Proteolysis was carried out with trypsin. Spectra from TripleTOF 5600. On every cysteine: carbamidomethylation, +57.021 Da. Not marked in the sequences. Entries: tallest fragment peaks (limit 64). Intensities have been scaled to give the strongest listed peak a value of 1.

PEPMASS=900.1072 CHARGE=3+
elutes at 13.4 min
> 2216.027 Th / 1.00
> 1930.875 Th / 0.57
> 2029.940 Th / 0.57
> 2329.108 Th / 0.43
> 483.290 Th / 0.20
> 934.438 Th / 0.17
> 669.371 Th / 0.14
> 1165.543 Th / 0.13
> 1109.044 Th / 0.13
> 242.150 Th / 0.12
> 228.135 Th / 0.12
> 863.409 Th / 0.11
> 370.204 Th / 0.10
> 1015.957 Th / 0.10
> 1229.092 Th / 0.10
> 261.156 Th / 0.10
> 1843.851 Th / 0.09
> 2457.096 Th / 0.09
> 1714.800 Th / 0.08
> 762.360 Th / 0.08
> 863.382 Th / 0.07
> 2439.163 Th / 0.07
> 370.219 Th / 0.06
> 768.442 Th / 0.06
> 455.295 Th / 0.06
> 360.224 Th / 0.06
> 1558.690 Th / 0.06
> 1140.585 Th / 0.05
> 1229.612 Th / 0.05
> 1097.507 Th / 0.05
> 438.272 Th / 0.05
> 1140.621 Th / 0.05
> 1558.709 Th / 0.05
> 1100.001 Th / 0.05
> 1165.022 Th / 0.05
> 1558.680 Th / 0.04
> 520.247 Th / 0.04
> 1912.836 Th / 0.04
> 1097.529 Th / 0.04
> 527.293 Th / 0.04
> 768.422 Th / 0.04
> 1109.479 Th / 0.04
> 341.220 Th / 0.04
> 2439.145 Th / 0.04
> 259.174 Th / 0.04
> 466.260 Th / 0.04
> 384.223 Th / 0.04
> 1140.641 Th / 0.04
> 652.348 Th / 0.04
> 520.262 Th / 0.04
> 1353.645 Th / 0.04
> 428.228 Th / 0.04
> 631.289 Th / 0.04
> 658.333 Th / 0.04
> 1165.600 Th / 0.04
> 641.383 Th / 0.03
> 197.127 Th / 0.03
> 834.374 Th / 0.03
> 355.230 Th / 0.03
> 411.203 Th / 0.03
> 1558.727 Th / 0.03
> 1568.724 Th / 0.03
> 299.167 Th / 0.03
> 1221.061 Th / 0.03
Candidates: {"AAVQLWVSERPSYNYATNQCVGGK": "firm"}
Modifications: only the fixed ones | Precursor error: +1.1 ppm | Intensity explained: 74% | Neutral mass: 2697.300 Da
Assigned peaks: 2216.027 (y(19)+), 1930.875 (y(17)+), 2029.940 (y(18)+), 2329.108 (y(20)+), 483.290 (b(5)+), 934.438 (y(9)+), 669.371 (b(6)+), 242.150 (b(3)+), 228.135 (int VQ), 863.409 (y(8)+), 370.204 (b(4)+), 1229.092 (y(21)++), 261.156 (y(3)+), 1843.851 (y(16)+), 1714.800 (y(15)+), 762.360 (y(7)+), 768.442 (b(7)+), 455.295 (a(5)+), 360.224 (y(4)+), 1558.690 (y(14)+), 1097.507 (y(10)+), 1140.621 (b(10)+), 1100.001 (y(19)-NH3++), 1912.836 (y(17)-H2O+), 341.220 (int VQL), 2439.145 (y(21)-H2O+), 466.260 (b(5)-NH3+), 652.348 (b(6)-NH3+), 520.262 (y(5)+), 428.228 (int QLW), 631.289 (y(6)-NH3+)